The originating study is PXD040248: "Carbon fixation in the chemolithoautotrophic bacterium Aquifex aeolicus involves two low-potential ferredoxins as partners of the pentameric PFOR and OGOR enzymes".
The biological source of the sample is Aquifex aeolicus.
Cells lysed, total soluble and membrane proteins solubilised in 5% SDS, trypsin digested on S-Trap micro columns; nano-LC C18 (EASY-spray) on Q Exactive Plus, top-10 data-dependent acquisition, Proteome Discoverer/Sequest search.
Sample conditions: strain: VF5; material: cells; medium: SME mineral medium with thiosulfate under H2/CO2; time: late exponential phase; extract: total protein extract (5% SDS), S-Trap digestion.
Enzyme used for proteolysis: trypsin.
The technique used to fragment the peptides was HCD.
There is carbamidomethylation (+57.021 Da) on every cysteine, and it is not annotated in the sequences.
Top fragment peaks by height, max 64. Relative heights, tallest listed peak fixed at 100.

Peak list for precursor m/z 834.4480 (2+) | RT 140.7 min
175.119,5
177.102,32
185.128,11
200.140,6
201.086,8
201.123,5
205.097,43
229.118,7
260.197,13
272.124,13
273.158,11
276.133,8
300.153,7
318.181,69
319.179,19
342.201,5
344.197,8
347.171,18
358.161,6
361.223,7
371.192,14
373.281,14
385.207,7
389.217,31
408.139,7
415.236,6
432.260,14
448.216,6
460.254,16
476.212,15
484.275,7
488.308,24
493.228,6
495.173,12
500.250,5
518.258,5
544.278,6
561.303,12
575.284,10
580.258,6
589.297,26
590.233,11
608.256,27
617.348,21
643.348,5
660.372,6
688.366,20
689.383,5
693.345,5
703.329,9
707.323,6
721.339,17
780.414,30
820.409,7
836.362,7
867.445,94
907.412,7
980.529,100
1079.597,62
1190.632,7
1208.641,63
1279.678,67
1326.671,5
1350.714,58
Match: GFIAAEVISYEDLIK
Match confidence: 99%
Also possible: -
Elemental formula: C78H122N16O24; Calculated monoisotopic mass: 1666.8818 Da; Precursor mass error: -0.2 ppm; Backbone bonds with an ion: 12 of 14; Measured neutral mass: 1666.881 Da
Annotated peaks:
mz,ion
177.102,a(2)
185.128,internal IA
201.086,internal AE
201.123,internal IS
205.097,b(2)
229.118,internal EV
260.197,y(2)
272.124,internal AAE
300.153,internal AEV
318.181,b(3)
342.201,internal EVI
358.161,internal EDL
361.223,a(4)
371.192,internal AAEV
373.281,y(3)
385.207,internal IAAE
389.217,b(4)
408.139,internal YED
432.260,a(5)
460.254,b(5)
488.308,y(4)
493.228,internal ISYE
495.173,internal SYED
561.303,a(6)
589.297,b(6)
617.348,y(5)
660.372,a(7)
688.366,b(7)
780.414,y(6)
867.445,y(7)
980.529,y(8)
1079.597,y(9)
1190.632,y(10)-H2O
1208.641,y(10)
1279.678,y(11)
1350.714,y(12)